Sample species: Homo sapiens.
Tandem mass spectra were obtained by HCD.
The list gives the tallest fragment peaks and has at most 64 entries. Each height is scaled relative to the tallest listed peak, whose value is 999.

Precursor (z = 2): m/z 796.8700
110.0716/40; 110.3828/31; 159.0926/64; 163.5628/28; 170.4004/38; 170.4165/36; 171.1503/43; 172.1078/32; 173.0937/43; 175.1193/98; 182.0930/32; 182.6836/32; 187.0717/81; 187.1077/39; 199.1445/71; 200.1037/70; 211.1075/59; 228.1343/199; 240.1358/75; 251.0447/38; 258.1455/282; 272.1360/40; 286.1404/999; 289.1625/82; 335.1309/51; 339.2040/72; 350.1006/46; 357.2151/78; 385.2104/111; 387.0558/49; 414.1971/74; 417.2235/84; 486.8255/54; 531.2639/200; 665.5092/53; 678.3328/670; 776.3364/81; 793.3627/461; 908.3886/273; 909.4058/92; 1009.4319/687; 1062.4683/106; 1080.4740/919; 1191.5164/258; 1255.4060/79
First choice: ADVVQATDDFNQNR
Match probability: 99%
Modifications: none
Error: +1.7 ppm
Bonds covered: 12 of 13
Taxon: Homo sapiens
Observed mass: 1591.725 Da
Identified fragments: internal VV-CO (171.1503), internal QA-CO (172.1078), internal AT (173.0937), y1 (175.1193), b2 (187.0717), internal VV (199.1445), internal QA (200.1037), internal VQ (228.1343), a3 (258.1455), y2-NH3 (272.1360), b3 (286.1404), y2 (289.1625), a4 (357.2151), b4 (385.2104), y3 (417.2235), y4 (531.2639), y5 (678.3328), y6-NH3 (776.3364), y6 (793.3627), y7 (908.3886), y8 (1009.4319), b10 (1062.4683), y9 (1080.4740)